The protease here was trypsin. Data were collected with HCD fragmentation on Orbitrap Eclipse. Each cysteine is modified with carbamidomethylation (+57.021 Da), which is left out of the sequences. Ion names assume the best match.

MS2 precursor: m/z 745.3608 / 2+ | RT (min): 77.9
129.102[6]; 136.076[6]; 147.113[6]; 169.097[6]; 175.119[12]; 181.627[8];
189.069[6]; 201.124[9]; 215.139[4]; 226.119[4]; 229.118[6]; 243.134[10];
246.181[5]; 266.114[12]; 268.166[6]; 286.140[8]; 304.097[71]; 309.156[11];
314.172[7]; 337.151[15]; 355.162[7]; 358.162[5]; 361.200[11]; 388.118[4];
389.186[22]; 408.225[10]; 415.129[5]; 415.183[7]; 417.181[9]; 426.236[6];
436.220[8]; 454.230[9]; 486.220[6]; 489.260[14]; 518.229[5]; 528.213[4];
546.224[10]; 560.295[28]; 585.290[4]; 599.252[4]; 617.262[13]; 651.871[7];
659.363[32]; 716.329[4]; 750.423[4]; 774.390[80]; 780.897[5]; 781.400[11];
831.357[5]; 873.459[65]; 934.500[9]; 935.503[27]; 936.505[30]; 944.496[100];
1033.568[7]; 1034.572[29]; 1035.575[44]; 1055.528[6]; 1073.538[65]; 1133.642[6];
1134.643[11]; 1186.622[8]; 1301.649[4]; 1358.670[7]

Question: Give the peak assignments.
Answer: 175.119 is y1, 189.069 is b2, 201.124 is internal DL-28, 215.139 is internal LE-28, 229.118 is internal DL, 243.134 is internal LE, 286.140 is internal GDL, 304.097 is b3, 314.172 is internal LEA, 358.162 is internal DLE, 361.200 is y2, 389.186 is a4, 415.183 is internal GDLE, 417.181 is b4, 489.260 is y3, 518.229 is a5, 528.213 is b5-18, 546.224 is b5, 560.295 is y4, 599.252 is b6-18, 617.262 is b6, 659.363 is y5, 716.329 is b7, 774.390 is y6, 831.357 is b8, 873.459 is y7, 944.496 is y8, 1055.528 is y9-18, 1073.538 is y9, 1186.622 is y10, 1301.649 is y11, 1358.670 is y12

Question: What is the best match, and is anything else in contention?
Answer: MGDLEAVDVAQWR (99%)

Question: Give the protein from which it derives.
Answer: ADP-ribosylhydrolase ARH1 (H671_4g13178, A0A061I5M8), residues 45 to 57; the same sequence is also encoded elsewhere (other genes: 2).

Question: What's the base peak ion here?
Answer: The ion y8 gives the peak at m/z 944.496; it corresponds to the last 8 residues (AVDVAQWR), charge 1+.

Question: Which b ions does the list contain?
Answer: b2, b3, b4, b5, b6, b7 and b8.

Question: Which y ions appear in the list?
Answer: y1, y2, y3, y4, y5, y6, y7, y8, y9, y10, y11 and y12.